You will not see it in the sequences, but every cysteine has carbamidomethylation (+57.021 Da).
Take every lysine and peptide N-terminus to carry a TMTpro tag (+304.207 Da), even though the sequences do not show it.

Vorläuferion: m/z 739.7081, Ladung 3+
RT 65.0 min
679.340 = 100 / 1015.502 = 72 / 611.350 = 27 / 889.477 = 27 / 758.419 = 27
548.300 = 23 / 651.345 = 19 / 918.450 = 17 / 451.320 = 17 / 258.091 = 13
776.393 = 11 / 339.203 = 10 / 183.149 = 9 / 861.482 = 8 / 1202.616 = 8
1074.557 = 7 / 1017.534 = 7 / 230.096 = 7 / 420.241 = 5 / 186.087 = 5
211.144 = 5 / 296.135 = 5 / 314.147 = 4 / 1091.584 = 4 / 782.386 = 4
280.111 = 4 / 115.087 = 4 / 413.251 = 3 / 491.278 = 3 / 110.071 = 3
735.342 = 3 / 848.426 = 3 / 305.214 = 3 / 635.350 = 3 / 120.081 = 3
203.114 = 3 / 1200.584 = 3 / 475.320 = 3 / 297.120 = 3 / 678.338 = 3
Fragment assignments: 120.081 -> imm(F), 183.149 -> internal PI-28, 186.087 -> internal QG, 211.144 -> internal PI, 230.096 -> internal PC-28, 258.091 -> internal PC, 305.214 -> tag ion, 314.147 -> internal QGQ, 339.203 -> internal PIQ, 420.241 -> b1, 451.320 -> y1, 491.278 -> b2, 548.300 -> b3, 611.350 -> y2, 651.345 -> a4, 679.340 -> b4, 758.419 -> y3, 776.393 -> b5, 861.482 -> a6, 889.477 -> b6, 918.450 -> y4, 1015.502 -> y5, 1017.534 -> b7, 1074.557 -> b8, 1200.584 -> y7, 1202.616 -> b9
Proposed sequence: DAGMPIQGQPCFCK - 0.99
Modified residues: only the fixed ones | Monoisotopic mass: 2216.1037 Da | Error: -0.6 ppm | Share of listed intensity explained: 90% | Cleavages seen: 13 of 13 | Stretches of unproven order: none

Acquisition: Sample: Rattus norvegicus. Sample details: material: hippocampus; time: aged (70 weeks old at start); tmt mix: ethanol gavage and water gavage rats; fraction: 4. Proteolytic enzyme: trypsin. Source instrument: Q Exactive HF.